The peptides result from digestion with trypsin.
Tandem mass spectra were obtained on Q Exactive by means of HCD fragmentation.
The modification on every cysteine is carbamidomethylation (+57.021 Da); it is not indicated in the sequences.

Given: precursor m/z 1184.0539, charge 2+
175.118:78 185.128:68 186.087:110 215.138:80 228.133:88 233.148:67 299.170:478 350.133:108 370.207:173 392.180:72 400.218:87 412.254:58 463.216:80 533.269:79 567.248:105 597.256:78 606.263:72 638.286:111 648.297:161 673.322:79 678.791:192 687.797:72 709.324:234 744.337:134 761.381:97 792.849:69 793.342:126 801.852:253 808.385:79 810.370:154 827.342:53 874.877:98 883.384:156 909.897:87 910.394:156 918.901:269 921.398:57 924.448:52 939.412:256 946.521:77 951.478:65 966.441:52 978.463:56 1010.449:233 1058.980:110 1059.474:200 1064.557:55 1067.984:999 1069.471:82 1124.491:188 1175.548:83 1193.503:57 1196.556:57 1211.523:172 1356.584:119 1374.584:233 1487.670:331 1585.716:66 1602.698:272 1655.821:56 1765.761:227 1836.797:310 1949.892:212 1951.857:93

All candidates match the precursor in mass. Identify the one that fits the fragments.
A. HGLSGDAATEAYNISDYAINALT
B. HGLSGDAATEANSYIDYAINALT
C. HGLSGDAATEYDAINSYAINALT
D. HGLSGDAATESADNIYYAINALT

Answer: B

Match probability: 99%
Assignments:
int AI	185.13
int AN	186.09
y2-H2O	215.14
int IN	228.13
y2	233.15
int AIN	299.17
int DYA	350.13
int AINA	370.21
int YID	392.18
y4-H2O	400.22
int INAL	412.25
int IDYA	463.22
b6	567.25
b13-H2O++	597.26
b13++	606.26
b7	638.29
b14-H2O++	678.79
b14++	687.80
b8	709.32
b15++	744.34
b16-H2O++	792.85
b16-NH3++	793.34
b16++	801.85
b9	810.37
b17-NH3++	874.88
b17++	883.38
b18-H2O++	909.90
b18-NH3++	910.39
b18++	918.90
b10-H2O	921.40
b10	939.41
b19-H2O++	966.44
b11	1010.45
b21-H2O++	1058.98
b21-NH3++	1059.47
b21++	1067.98
b12	1124.49
prec-NH3++	1175.55
b13-H2O	1193.50
b13	1211.52
b14-H2O	1356.58
b14	1374.58
b15	1487.67
b16	1602.70
b17	1765.76
b18	1836.80
b19	1949.89